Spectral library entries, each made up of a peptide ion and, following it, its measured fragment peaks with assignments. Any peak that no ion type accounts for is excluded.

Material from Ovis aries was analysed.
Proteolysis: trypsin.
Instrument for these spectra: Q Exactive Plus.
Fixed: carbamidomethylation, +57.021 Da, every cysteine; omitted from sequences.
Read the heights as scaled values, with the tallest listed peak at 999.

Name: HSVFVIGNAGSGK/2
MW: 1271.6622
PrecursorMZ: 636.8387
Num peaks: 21
110.071 999 immonium H
120.081 173 immonium F
129.102 802 y1-H2O
130.086 162 y1-NH3
147.113 289 y1
197.104 59 a2
204.134 171 y2
225.098 361 b2
243.108 58 internal-GNA
291.166 68 y3
324.166 91 b3
334.175 55 internal-SVF
348.190 83 y4
356.193 76 internal-IGNA
419.224 97 y5
471.234 60 b4
570.304 54 b5
590.289 189 y7
703.374 126 y8
802.447 60 y9
949.512 90 y10
Confidence: firm

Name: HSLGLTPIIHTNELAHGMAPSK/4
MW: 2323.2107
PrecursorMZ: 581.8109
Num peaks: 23
225.098 336 b2
234.145 129 y2
258.145 99 internal-SLG
313.187 288 y3-H2O
331.198 469 y3
364.182 136 y7++
395.202 116 b4
397.165 111 internal-AHGM
402.236 159 y4
508.290 228 b5
590.299 307 y6
591.324 438 b6-H2O
609.336 326 b6
696.838 157 y13++
707.381 95 b13++
727.354 182 y7
798.393 132 y8
801.468 119 b8-H2O
819.473 172 b8
849.446 999 y16-H2O++
858.448 93 y16++
1154.566 94 y11
1255.611 157 y12
Confidence: firm